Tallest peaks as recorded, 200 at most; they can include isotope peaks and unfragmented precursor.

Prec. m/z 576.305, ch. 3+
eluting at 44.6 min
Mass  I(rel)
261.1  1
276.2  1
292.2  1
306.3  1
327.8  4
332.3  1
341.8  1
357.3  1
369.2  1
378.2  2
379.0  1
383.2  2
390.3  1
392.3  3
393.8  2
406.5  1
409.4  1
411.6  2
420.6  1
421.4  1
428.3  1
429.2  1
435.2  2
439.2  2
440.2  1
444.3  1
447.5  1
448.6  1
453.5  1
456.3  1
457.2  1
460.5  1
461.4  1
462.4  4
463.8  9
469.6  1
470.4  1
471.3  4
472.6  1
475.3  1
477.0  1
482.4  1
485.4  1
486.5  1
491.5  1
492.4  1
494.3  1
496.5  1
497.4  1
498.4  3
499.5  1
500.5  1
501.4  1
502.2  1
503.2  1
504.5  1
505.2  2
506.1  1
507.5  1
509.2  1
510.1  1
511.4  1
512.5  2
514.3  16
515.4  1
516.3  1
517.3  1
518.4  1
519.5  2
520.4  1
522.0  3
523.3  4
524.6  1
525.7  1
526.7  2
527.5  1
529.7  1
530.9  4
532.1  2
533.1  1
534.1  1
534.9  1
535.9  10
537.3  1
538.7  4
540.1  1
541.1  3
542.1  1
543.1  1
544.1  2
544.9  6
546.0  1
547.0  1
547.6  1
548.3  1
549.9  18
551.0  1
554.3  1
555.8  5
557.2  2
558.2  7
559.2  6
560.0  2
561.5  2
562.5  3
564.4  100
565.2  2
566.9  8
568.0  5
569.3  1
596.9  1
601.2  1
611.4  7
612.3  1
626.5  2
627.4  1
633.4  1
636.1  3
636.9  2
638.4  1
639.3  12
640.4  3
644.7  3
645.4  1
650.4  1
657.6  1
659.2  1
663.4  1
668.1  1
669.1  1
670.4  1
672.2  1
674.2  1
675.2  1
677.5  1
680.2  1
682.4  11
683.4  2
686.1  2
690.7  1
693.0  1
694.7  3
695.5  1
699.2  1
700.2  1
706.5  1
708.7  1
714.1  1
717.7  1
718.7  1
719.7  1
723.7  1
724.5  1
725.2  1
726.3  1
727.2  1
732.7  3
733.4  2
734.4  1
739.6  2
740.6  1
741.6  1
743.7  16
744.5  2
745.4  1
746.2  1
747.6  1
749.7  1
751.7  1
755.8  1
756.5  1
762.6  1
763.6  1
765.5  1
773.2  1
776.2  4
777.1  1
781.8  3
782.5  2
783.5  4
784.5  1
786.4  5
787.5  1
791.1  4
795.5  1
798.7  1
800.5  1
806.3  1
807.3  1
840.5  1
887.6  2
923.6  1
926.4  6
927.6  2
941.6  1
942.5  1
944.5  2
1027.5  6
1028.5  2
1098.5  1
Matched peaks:
439.2 y3 +YEK
639.3 y5 +AE
786.4 y6 +F
887.6 y7 +T
523.3 y9(2+) +TG
498.4 b4
611.4 b5 +L
682.4 b6 +A
783.5 b7 +T
392.3 b7(2+)
471.3 b9(2+) +GT
544.9 b10(2+) +F
926.4 y8-H2O
463.8 y8-H2O(2+)
1027.5 y9-H2O
514.3 y9-H2O(2+)
549.9 y10-H2O(2+)
535.9 b10-H2O(2+)
440.2 y3 iso1
499.5 b4 iso1
612.3 b5 iso1
640.4 y5 iso1
683.4 b6 iso1
784.5 b7 iso1
787.5 y6 iso1
927.6 y8-H2O iso1
1028.5 y9-H2O iso1
ID: VREILATGTFAEYEK
P(correct): 0.99
Elemental formula: C78H123N19O25; Explained intensity: 28%; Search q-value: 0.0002; Precursor neutral mass: 1725.893 Da; Order not shown by the fragments: V1-I4, A11-E12, Y13-K15

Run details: Recorded for this sample: run type: fraction series; organism: Methanosaeta and Candidatus Velamenicoccus archaeovorus (enrichment culture); material: cells; medium: methanogenic medium with limonene as carbon source; extract: 10 000 S pellet (10kS cells); fraction: gel slice 01. Peptides were produced with trypsin as the protease. Instrument: LTQ Orbitrap Velos; fragmentation: CID. Expect fragment mass errors of up to 0.5 m/z.